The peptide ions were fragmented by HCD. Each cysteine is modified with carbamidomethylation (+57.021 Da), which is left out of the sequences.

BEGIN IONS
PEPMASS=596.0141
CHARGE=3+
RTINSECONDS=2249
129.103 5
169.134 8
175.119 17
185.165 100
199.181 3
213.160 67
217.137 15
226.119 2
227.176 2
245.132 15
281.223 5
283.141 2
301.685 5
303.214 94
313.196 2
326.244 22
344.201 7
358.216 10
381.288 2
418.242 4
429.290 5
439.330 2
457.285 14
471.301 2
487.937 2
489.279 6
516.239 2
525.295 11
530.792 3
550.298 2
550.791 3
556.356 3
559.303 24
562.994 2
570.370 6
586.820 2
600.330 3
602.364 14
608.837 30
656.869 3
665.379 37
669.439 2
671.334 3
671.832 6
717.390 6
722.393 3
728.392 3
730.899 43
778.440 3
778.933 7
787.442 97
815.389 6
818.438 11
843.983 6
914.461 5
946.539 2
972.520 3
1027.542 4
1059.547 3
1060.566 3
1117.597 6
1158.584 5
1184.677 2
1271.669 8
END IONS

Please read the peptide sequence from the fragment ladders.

The precursor ion at m/z 596.0141 carries charge 3+, so its neutral mass is 1785.020 Da.

y series, read from the C-terminus, starting from water plus a proton (19.018):
y1 175.119: +156.101 = R
y2 303.214: +128.095 = K
y3 418.242: +115.028 = D
y4 489.279: +71.037 = A
y5 602.364: +113.085 = L/I
y6 717.390: +115.026 = D
y7 818.438: +101.048 = T
y8 946.539: +128.101 = K
y10 1117.597: +171.058 = a gap that could be G + N
MH+ exceeds the last y ion by 668.43, corresponding to a gap of unknown composition

The b-ion series, read from the N-terminus, with a start of 1.007 (one proton):
b2 213.160: +212.153 = a gap that could be L/I + V
b3 326.244: +113.084 = L/I
b4 457.285: +131.041 = M
b5 570.370: +113.085 = L/I
b6 669.439: +99.069 = V
b(n) 1184.677: +515.238 = a gap of unknown composition

These singly charged ions give only part of the sequence: <212.153>LMLV<171.058>KTDLADKR. Each L may be isoleucine.

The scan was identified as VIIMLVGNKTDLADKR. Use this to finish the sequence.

Gap 212.153 -> VI (212.152)
Gap 171.058 -> GN (171.064)
The peptide's calculated mass is 1785.018 Da.

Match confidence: 99%
Peak labels: 175.119 y1 | 185.165 a2 | 199.181 internal II-CO | 213.160 b2 | 217.137 internal IM-CO | 227.176 internal II | 245.132 internal IM | 301.685 y5++ | 303.214 y2 | 326.244 b3 | 344.201 internal MLV | 358.216 internal IIM | 418.242 y3 | 429.290 a4 | 457.285 b4 | 471.301 internal IIML | 489.279 y4 | 525.295 y14+++ | 530.792 y9++ | 550.298 y10-H2O++ | 550.791 y10-NH3++ | 559.303 y10++ | 562.994 y15+++ | 570.370 b5 | 602.364 y5 | 608.837 y11++ | 656.869 y12-NH3++ | 665.379 y12++ | 669.439 b6 | 717.390 y6 | 722.393 y13-NH3++ | 730.899 y13++ | 778.440 y14-H2O++ | 778.933 y14-NH3++ | 787.442 y14++ | 818.438 y7 | 843.983 y15++ | 946.539 y8 | 1117.597 y10 | 1184.677 b11